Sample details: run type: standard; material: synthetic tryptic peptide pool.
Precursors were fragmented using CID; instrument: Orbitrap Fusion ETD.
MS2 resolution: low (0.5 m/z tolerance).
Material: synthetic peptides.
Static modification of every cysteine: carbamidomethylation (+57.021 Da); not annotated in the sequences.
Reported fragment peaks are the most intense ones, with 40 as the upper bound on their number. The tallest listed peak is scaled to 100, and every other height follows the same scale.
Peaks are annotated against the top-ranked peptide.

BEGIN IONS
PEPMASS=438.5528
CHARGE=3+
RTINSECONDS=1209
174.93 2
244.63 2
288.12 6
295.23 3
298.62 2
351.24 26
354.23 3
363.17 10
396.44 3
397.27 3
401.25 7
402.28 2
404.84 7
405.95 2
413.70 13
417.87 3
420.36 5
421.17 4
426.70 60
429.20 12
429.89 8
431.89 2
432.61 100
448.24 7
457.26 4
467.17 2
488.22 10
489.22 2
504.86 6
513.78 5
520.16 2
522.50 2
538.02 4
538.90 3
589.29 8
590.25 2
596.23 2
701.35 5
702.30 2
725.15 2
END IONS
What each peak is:
m/z 174.93: y1
m/z 288.12: y2
m/z 295.23: y5(2+)
m/z 298.62: b5(2+)
m/z 363.17: b6(2+)
m/z 401.25: y3
m/z 402.28: y3 iso1
m/z 413.70: b7(2+)
m/z 432.61: parent-H2O(3+)
m/z 457.26: b8(2+)
m/z 467.17: b4
m/z 488.22: y4 or y8(2+)
m/z 513.78: b9(2+)
m/z 589.29: y5
m/z 590.25: y5 iso1
m/z 596.23: b5
m/z 725.15: b6
Suggested sequence: NHSQEETSILR, probability 99%
PTMs: none
Error: -0.4 ppm